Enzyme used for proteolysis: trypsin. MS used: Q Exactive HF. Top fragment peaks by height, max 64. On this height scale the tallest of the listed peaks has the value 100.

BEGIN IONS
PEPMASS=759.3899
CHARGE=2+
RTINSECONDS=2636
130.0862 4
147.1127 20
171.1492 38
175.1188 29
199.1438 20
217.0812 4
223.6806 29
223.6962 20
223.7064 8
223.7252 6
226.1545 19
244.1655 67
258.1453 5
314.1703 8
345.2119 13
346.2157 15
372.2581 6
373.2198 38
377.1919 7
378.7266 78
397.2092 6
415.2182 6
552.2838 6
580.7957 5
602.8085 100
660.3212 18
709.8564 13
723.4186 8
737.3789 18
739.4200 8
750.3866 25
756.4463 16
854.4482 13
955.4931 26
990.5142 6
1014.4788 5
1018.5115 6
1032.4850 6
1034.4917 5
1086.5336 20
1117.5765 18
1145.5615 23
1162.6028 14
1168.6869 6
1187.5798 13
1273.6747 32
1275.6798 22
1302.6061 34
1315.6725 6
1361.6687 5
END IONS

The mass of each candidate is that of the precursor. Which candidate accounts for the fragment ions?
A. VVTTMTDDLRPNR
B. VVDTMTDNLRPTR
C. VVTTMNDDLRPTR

Answer: B, VVDTMTDNLRPTR. Matched b and y ions per candidate: 4 for A, 12 for B and 6 for C.

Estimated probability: 0.99
Annotation: 171.1492 a2, 175.1188 y1, 199.1438 b2, 217.0812 internal DT, 314.1703 b3, 373.2198 y3, 378.7266 y6 2+, 397.2092 b4-H2O, 415.2182 b4, 552.2838 y9 2+, 602.8085 y10 2+, 660.3212 y11 2+, 709.8564 y12 2+, 739.4200 y6-NH3, 750.3866 p-H2O 2+, 756.4463 y6, 854.4482 y7-NH3, 955.4931 y8-NH3, 1086.5336 y9-NH3, 1145.5615 b10, 1187.5798 y10-NH3, 1302.6061 y11-NH3